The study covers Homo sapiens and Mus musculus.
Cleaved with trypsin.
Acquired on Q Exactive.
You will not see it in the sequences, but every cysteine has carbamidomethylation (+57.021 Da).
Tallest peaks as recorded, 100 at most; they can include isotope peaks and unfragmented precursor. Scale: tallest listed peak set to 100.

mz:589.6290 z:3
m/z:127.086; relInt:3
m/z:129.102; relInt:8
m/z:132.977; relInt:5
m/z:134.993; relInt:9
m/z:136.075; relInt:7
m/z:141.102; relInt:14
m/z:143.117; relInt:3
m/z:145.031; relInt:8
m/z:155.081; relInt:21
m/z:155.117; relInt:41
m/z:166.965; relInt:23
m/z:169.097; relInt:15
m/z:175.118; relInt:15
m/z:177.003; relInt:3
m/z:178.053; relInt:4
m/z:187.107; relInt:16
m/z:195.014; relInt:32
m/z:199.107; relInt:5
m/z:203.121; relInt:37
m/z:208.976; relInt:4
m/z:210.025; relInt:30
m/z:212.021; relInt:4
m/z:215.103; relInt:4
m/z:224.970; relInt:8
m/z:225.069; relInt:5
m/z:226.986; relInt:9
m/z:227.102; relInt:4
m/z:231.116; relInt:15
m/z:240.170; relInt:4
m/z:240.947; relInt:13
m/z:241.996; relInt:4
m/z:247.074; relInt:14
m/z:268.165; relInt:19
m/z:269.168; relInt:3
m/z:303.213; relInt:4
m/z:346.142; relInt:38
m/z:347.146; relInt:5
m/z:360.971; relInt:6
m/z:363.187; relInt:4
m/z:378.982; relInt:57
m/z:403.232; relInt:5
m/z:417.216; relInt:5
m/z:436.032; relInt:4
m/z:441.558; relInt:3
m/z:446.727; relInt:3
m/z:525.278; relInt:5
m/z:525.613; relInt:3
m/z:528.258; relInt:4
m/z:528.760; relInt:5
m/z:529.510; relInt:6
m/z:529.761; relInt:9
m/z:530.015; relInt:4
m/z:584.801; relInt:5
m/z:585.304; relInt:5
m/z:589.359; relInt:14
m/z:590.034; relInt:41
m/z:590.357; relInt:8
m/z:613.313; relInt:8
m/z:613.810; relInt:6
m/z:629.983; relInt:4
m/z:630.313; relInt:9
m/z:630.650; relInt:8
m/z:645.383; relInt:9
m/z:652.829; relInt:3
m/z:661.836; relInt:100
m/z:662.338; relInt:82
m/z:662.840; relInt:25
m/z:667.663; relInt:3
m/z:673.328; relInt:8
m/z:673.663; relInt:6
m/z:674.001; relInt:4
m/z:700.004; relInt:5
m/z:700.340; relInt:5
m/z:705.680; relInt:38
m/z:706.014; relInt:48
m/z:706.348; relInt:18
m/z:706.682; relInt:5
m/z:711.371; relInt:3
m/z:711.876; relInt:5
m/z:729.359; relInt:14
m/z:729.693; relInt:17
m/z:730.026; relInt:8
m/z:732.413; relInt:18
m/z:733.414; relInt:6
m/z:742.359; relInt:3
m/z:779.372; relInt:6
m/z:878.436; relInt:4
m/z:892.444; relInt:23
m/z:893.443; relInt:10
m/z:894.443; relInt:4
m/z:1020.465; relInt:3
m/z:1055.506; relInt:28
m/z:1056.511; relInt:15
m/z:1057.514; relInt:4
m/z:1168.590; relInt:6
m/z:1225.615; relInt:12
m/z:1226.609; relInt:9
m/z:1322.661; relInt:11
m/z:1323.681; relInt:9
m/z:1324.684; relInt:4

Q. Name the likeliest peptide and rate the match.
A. VMDVPGLYCSGWVKR
Chance of being right: 99%
Other contenders: n/a

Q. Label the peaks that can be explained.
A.
imm Y: 136.075
y1: 175.118
a2: 203.121
b2: 231.116
internal PGL: 268.165
internal PGL iso1: 269.168
y2: 303.213
b3: 346.142
b3 iso1: 347.146
y7++: 446.727
y8++: 528.258
y8++ iso1: 528.760
y9++: 584.801
y9++ iso1: 585.304
y10++: 613.313
y10++ iso1: 613.810
y5: 645.383
y11-H2O++: 652.829
y11++: 661.836
y11++ iso1: 662.338
y11++ iso2: 662.840
y12++: 711.371
y12++ iso1: 711.876
y6: 732.413
y6 iso1: 733.414
y7: 892.444
y7 iso1: 893.443
y7 iso2: 894.443
y8: 1055.506
y8 iso1: 1056.511
y8 iso2: 1057.514
y9: 1168.590
y10: 1225.615
y10 iso1: 1226.609
y11: 1322.661